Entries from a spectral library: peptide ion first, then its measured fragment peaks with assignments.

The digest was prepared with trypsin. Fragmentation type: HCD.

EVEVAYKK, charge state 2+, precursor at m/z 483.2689
110.072: I = 63, 112.088: I = 8, 120.081: I = 59, 129.103: I = 100 (y1-H2O), 130.087: I = 22 (y1-NH3), 136.076: I = 22 (Y immonium), 138.056: I = 6, 147.113: I = 38 (y1),
155.082: I = 5, 157.134: I = 5, 158.093: I = 6, 175.120: I = 36, 183.114: I = 57, 185.165: I = 17, 186.124: I = 5, 187.110: I = 8,
187.145: I = 28, 195.090: I = 6, 201.124: I = 74 (a2), 204.136: I = 8, 207.113: I = 9, 211.108: I = 17 (b2-H2O), 213.161: I = 15, 225.098: I = 6,
229.119: I = 21 (b2), 234.146: I = 10, 244.166: I = 6, 257.197: I = 5 (y2-H2O), 258.146: I = 9, 275.209: I = 22 (y2), 276.156: I = 10, 292.167: I = 15,
300.157: I = 7 (internal EVA), 327.665: I = 8, 340.151: I = 13 (b3-H2O), 360.210: I = 7 (y6-H2O^2+), 365.156: I = 6, 371.240: I = 5, 387.190: I = 8, 399.238: I = 8,
405.200: I = 6, 438.274: I = 12 (y3), 442.710: I = 6, 451.714: I = 6, 473.223: I = 7, 509.311: I = 25 (y4), 517.263: I = 16, 546.316: I = 5,
555.288: I = 5, 593.309: I = 8, 608.380: I = 17 (y5), 609.394: I = 6, 621.272: I = 8, 633.330: I = 6, 654.325: I = 13, 719.413: I = 10 (y6-H2O),
732.360: I = 7, 736.297: I = 12, 737.426: I = 28 (y6), 748.355: I = 6, 749.373: I = 14, 753.392: I = 7, 819.392: I = 13, 851.326: I = 16
Est. probability: 99%

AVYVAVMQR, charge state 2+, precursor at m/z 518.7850
110.072: I = 7, 112.088: I = 3 (R-NH3 immonium), 119.050: I = 4, 120.081: I = 2, 127.087: I = 4, 129.103: I = 10, 130.087: I = 8, 136.076: I = 100 (Y immonium),
143.119: I = 67 (a2), 147.113: I = 12, 158.093: I = 3 (y1-NH3), 169.062: I = 2, 171.114: I = 22 (b2), 175.120: I = 15 (y1), 183.150: I = 2, 186.090: I = 2,
211.146: I = 2, 226.460: I = 3, 235.145: I = 25 (internal VY-CO), 235.174: I = 2, 260.108: I = 3 (internal MQ), 263.139: I = 10 (internal VY), 265.120: I = 2, 274.131: I = 3,
280.171: I = 4, 286.151: I = 6 (y2-NH3), 288.204: I = 2, 289.156: I = 4, 303.179: I = 3 (y2), 334.178: I = 16 (b3), 377.195: I = 4, 398.700: I = 2,
416.269: I = 2, 417.197: I = 5 (y3-NH3), 434.220: I = 7 (y3), 442.223: I = 5, 456.215: I = 4, 462.744: I = 3, 511.254: I = 3, 511.750: I = 3,
533.288: I = 15 (y4), 559.337: I = 2, 574.335: I = 4, 587.326: I = 4, 604.326: I = 55 (y5), 606.324: I = 6, 634.673: I = 2, 635.000: I = 2,
689.362: I = 2, 703.395: I = 26 (y6), 705.393: I = 3, 715.293: I = 6, 726.382: I = 2, 746.389: I = 7, 747.379: I = 2, 757.433: I = 2,
799.396: I = 2, 805.926: I = 2, 807.408: I = 5, 807.900: I = 6, 849.450: I = 4, 863.943: I = 3, 866.457: I = 34 (y7), 868.455: I = 5
Est. probability: 99%